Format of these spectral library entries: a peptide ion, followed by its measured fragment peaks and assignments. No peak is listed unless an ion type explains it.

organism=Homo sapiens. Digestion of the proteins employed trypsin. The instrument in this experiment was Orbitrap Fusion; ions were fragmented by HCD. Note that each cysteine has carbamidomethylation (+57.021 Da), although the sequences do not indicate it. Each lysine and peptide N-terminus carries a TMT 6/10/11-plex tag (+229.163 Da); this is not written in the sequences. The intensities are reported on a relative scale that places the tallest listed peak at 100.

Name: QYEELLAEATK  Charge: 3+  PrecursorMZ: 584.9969
230.170 : 100 "cleaved tag"
376.275 : 92 "y1"
477.319 : 22 "y2"
521.287 : 9 "b2"
530.348 : 6 "y3-H2O"
548.359 : 16 "y3"
650.335 : 15 "b3"
659.397 : 10 "y4-H2O"
677.402 : 15 "y4"
748.441 : 8 "y5"
751.384 : 7 "a4"
779.378 : 57 "b4"
875.445 : 5 "b5-NH3"
892.464 : 39 "b5"
1005.526 : 6 "b6"
ID confidence: 0.99

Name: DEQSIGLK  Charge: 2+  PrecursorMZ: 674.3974
230.170 : 100 "cleaved tag"
317.201 : 3 "a1"
330.233 : 2 "y4 2+"
345.196 : 19 "b1"
376.275 : 33 "y1"
446.243 : 8 "a2"
474.240 : 14 "b2"
489.366 : 6 "y2"
546.383 : 23 "y3"
574.305 : 6 "a3"
602.293 : 12 "b3"
659.471 : 7 "y4"
661.335 : 6 "a4"
665.396 : 6 "parent-H2O 2+"
665.891 : 7 "parent-NH3 2+"
671.317 : 3 "b4-H2O"
689.329 : 21 "b4"
746.498 : 9 "y5"
774.420 : 8 "a5"
784.391 : 4 "b5-H2O"
802.415 : 11 "b5"
859.436 : 14 "b6"
874.558 : 6 "y6"
972.518 : 10 "b7"
985.583 : 2 "y7-H2O"
1003.594 : 8 "y7"
ID confidence: 0.99

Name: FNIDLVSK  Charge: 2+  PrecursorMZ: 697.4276
120.080 : 14 "Imm-F"
201.124 : 2 "internal ID-CO"
228.133 : 2 "internal NI"
229.118 : 2 "internal ID"
230.170 : 100 "cleaved tag"
343.162 : 4 "internal NID"
349.243 : 14 "a1"
376.277 : 20 "y1"
377.234 : 18 "b1"
463.305 : 37 "y2"
491.281 : 30 "b2"
562.374 : 15 "y3"
576.369 : 11 "a3"
604.364 : 11 "b3"
657.442 : 2 "y4-H2O"
675.458 : 29 "y4"
688.421 : 4 "parent-H2O 2+"
688.916 : 8 "parent-NH3 2+"
702.374 : 2 "b4-NH3"
719.390 : 54 "b4"
790.485 : 18 "y5"
804.478 : 5 "a5"
832.478 : 25 "b5"
903.562 : 10 "y6"
913.541 : 2 "b6-H2O"
931.546 : 20 "b6"
1000.567 : 2 "b7-H2O"
1017.616 : 14 "y7"
ID confidence: 0.99

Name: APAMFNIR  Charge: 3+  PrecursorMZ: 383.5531
120.080 : 95 "Imm-F"
158.092 : 7 "y1-NH3"
169.096 : 2 "internal PA"
175.118 : 31 "y1"
200.138 : 10 "internal NI-CO"
228.133 : 4 "internal NI"
230.170 : 16 "cleaved tag"
262.119 : 14 "internal FN"
271.176 : 9 "y2-NH3"
273.212 : 15 "a1"
288.202 : 11 "y2"
301.206 : 93 "b1"
385.219 : 11 "y3-NH3"
393.157 : 3 "internal MFN"
398.259 : 21 "b2"
402.245 : 39 "y3"
441.300 : 36 "a3"
469.296 : 100 "b3"
532.290 : 6 "y4-NH3"
549.312 : 57 "y4"
572.343 : 10 "a4"
600.333 : 20 "b4"
680.356 : 15 "y5"
ID confidence: 0.99